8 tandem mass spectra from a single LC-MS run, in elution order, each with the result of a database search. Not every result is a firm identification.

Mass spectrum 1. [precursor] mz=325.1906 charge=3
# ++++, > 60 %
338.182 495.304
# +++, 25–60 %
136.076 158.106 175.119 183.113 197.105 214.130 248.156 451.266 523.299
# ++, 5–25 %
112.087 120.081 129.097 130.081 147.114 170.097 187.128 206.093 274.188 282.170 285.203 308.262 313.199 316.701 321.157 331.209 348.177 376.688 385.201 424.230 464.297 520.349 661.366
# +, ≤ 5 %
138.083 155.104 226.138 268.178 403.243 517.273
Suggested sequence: GRVE(-h2o)VLYR (prob. 90%)
PTMs: dehydration on E4; Chemical formula: C44H72N14O11; Precursor mass error: -0.5 ppm; Backbone bonds with an ion: 6 of 7
Assigned peaks: y2 338.182, a5 495.304, y3 451.266, b5 523.299, y1 175.119, b2-NH3 197.105, b2 214.130, Y immonium 136.076, b3 313.199, y2-NH3 321.157, a3 285.203, y5 661.366, b4 424.230, R-NH3 immonium 112.087, y3²⁺ 226.138

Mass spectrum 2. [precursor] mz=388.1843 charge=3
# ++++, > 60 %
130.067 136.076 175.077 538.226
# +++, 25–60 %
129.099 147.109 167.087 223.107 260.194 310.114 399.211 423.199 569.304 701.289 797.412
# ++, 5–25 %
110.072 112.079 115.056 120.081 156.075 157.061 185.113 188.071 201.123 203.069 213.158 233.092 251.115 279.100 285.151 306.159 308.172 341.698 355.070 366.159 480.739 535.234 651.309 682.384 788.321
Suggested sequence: DSYDLH(cam)DLK (prob. 65%); else DSYDLHD(cam)LK (prob. 10%)
Assigned peaks for the leading candidate: Y immonium 136.076, DLH(cam)D internal 538.226, y2 260.194, y6²⁺ 399.211, y6 797.412, DLH(cam) internal 423.199, y4 569.304, y7²⁺ 480.739, y5²⁺ 341.698, y5 682.384, b2 203.069, y4²⁺ 285.151, H immonium 110.072, b6 788.321

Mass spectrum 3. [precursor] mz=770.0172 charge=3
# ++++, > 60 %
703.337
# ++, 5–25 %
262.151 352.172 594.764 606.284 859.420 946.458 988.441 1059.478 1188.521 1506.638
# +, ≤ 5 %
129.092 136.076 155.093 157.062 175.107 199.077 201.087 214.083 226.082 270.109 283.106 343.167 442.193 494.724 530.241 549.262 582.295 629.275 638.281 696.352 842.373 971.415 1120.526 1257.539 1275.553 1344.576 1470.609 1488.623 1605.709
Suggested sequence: (+26)-KYTYNYEAESSSGVPGTADSR (prob. 55%)
Assigned peaks: y7 703.337, y7²⁺ 352.172, y2 262.151, b7 988.441, b9 1188.521, b8 1059.478, y9 859.420, y6 606.284, b13 1506.638, b9²⁺ 594.764, y10 946.458, b7²⁺ 494.724, b13-H2O 1488.623, b8²⁺ 530.241, y7-H2O²⁺ 343.167, b10-H2O 1257.539, b10 1275.553, y5 549.262, PGTAD internal 442.193, b10²⁺ 638.281, EA internal 201.087, b10-H2O²⁺ 629.275, b7-NH3 971.415, Y immonium 136.076, y12 1120.526, b11-H2O 1344.576, b6-NH3 842.373, b4 582.295, b14 1605.709

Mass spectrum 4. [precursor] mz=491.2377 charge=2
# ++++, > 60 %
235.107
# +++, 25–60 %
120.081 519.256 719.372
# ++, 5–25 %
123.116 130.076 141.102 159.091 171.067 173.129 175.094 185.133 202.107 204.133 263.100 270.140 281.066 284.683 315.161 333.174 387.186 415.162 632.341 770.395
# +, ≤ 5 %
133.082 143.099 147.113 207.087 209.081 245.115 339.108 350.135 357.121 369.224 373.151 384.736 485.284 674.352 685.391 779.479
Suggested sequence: DFSLWEK(cam) (prob. 50%); else DFSLWE(cam)K (prob. 20%)
Assigned peaks for the leading candidate: a2 235.107, y5 719.372, F immonium 120.081, y3 519.256, W immonium 159.091, y2 333.174, y1 204.133, b2 263.100, y4 632.341, b3 350.135

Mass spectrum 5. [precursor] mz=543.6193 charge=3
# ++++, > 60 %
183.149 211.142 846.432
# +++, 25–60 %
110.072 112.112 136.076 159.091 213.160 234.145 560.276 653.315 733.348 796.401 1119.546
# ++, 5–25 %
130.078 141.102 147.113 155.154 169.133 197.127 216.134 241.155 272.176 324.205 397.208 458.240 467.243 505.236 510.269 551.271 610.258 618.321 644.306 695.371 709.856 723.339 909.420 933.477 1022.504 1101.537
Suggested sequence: (+26)-LALWGEHTGQLYSK (prob. 80%)
Assigned peaks: a2 183.149, b2 211.142, a1 112.112, y2 234.145, b10 1119.546, y11²⁺ 653.315, Y immonium 136.076, H immonium 110.072, W immonium 159.091, y11-H2O²⁺ 644.306, y6 695.371, y1 147.113, y12²⁺ 709.856, y8 933.477, y8²⁺ 467.243, y3 397.208, y2-H2O 216.134, b10-H2O²⁺ 551.271, b10-H2O 1101.537, y8-H2O²⁺ 458.240

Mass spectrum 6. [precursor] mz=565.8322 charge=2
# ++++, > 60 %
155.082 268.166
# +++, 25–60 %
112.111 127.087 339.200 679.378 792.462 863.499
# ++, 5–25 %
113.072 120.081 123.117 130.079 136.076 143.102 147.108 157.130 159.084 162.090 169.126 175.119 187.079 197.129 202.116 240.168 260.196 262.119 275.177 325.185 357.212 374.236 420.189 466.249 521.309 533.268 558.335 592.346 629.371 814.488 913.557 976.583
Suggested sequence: (+26)-AGIAISAFNLK (prob. 90%)
PTMs: an acetaldehyde adduct on the N-terminus; Precursor mass error: +0.3 ppm; Backbone bonds with an ion: 8 of 10
Assigned peaks: b2 155.082, b3 268.166, y6 679.378, y8 863.499, b4 339.200, y7 792.462, a2 127.087, a3 240.168, y3 374.236, F immonium 120.081, y4 521.309, y5 592.346, FN internal 262.119, y2 260.196, y3-NH3 357.212, SAFN internal 420.189, y9 976.583

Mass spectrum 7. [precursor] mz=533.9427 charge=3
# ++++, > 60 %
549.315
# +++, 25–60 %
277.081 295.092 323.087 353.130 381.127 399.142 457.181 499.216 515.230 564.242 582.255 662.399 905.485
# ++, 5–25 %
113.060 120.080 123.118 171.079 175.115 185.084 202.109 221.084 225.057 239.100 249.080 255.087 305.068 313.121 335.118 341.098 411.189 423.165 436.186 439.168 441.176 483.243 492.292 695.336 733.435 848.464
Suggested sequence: (+26)-EGGPSQIGDALGFAVR (prob. 30%)
Assigned peaks: y5 549.315, y9 905.485, y6 662.399, b6 582.255, b6-H2O 564.242, y7 733.435, b5-H2O 436.186, y8 848.464, F immonium 120.080, y4 492.292, b7 695.336

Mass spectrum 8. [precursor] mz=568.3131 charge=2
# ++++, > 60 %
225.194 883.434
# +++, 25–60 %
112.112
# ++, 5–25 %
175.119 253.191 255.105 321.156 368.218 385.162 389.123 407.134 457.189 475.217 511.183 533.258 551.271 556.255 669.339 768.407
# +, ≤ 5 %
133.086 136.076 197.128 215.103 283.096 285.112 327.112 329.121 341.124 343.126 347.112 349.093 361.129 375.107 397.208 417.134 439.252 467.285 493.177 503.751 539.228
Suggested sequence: (+26)-LIDVISMYR (prob. 85%)
PTMs: an acetaldehyde adduct on the N-terminus; Precursor mass error: +0.8 ppm; Backbone bonds with an ion: 5 of 8
Assigned peaks: y7 883.434, a2 225.194, a1 112.112, y6 768.407, y5 669.339, b3 368.218, y4 556.255, y1 175.119, b2 253.191, y2-NH3 321.156, b4 467.285, y4-NH3 539.228, Y immonium 136.076, DV internal 215.103

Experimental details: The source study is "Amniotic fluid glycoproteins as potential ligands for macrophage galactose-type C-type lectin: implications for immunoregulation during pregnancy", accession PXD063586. Material from Homo sapiens was analysed. Sample details: material: amniotic fluid. Enzyme: trypsin. Instrument = Orbitrap Exploris 480.